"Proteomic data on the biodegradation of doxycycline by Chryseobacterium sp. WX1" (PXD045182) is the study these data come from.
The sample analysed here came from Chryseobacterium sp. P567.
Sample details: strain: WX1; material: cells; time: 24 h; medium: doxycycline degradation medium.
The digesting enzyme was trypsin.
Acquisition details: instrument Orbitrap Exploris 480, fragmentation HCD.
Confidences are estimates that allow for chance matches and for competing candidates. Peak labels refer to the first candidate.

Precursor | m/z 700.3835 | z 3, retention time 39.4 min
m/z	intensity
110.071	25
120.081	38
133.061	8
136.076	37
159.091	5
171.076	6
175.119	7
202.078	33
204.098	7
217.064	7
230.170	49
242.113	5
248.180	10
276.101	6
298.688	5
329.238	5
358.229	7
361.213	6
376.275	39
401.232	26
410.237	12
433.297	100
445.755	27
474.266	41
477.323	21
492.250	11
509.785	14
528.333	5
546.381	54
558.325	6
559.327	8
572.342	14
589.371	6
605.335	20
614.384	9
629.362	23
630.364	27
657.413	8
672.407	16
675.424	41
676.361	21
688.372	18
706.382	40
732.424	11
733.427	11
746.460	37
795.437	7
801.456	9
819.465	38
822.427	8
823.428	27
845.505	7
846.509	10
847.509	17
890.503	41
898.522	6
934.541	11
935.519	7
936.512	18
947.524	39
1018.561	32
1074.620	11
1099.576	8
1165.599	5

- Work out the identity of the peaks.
  376.275 y1 +K(tmt); 433.297 y2 +G; 546.381 y3 +L; 675.424 y4 +E; 746.460 y5 +A; 847.509 y6 +T; 934.541 y7 +S; 361.213 b1 +(tmt)-M; 492.250 b2 +M; 605.335 b3 +I; 706.382 b4 +T; 819.465 b5 +L; 890.503 b6 +A; 947.524 b7 +G; 1018.561 b8 +A; 1165.599 b9 +M(ox); 657.413 y4-H2O; 795.437 y14-H2O(2+); 688.372 b4-H2O; 801.456 b5-H2O; 276.101 internal GAM(ox); 230.170 intact tag

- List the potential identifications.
  (tmt)-MMITLAGAM(ox)STAELGK(tmt) (99%)
Probable second peptide in the scan: (tmt)-QLGFGLLDMNYHTK(tmt) (3+, m/z 699.05): 477.323 y2; 528.333 b3; 614.384 y3; 732.424 b5; 845.505 b6